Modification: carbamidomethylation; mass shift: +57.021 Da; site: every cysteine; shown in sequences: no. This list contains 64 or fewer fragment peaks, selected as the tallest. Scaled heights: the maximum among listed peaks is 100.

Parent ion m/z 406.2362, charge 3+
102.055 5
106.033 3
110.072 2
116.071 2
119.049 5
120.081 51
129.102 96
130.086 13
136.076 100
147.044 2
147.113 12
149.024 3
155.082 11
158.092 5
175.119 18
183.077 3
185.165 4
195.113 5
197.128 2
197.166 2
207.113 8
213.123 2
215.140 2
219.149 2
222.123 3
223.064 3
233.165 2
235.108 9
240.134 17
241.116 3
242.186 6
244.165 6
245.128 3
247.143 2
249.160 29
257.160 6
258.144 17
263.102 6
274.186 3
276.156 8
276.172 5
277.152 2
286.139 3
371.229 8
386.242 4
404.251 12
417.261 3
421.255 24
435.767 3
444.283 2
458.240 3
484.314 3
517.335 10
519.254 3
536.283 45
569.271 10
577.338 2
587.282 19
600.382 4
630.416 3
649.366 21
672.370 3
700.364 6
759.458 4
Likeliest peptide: [-17.0265]-QAFKELLKEK [high]
Elemental formula: C57H93N13O16 | Calculated monoisotopic mass: 1215.6863 Da | Error: +0.4 ppm | Cleavages seen: 8 of 9 | From protein: Pre-mRNA-processing factor 40 homolog A (PRPF40A, O75400) | Protein's organism: Homo sapiens | Measured neutral mass: 1215.687 Da
Assigned peaks:
102.055 5 Imm-E
106.033 3 ?
110.072 2 ?
116.071 2 ?
119.049 5 ?
120.081 51 Imm-F
129.102 96 y1-H2O
130.086 13 y1-NH3
136.076 100 ?
147.044 2 ?
147.113 12 y1
149.024 3 ?
155.082 11 a2
158.092 5 ?
175.119 18 ?
183.077 3 b2
185.165 4 ?
195.113 5 ?
197.128 2 ?
197.166 2 ?
207.113 8 ?
213.123 2 ?
215.140 2 ?
219.149 2 ?
222.123 3 ?
223.064 3 ?
233.165 2 ?
235.108 9 ?
240.134 17 ?
241.116 3 ?
242.186 6 ?
244.165 6 ?
245.128 3 ?
247.143 2 ?
249.160 29 ?
257.160 6 ?
258.144 17 y2-H2O
263.102 6 ?
274.186 3 ?
276.156 8 y2
276.172 5 ?
277.152 2 ?
286.139 3 ?
371.229 8 y6-H2O(2+)
386.242 4 y3-H2O
404.251 12 y3
417.261 3 ?
421.255 24 ?
435.767 3 y7-NH3(2+)
444.283 2 y7(2+)
458.240 3 b4
484.314 3 int KELL
517.335 10 y4
519.254 3 ?
536.283 45 ?
569.271 10 b5-H2O
577.338 2 ?
587.282 19 b5
600.382 4 ?
630.416 3 y5
649.366 21 ?
672.370 3 a6
700.364 6 b6
759.458 4 y6

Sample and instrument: Taxon: Homo sapiens. Recorded for this sample: material: peripheral blood mononuclear cells; treatment: inflammatory stimulation plus dexamethasone; extract: nuclear proteins; method: Q Exactive LC-MS/MS. The peptides result from digestion with trypsin. Fragment ions were generated by HCD.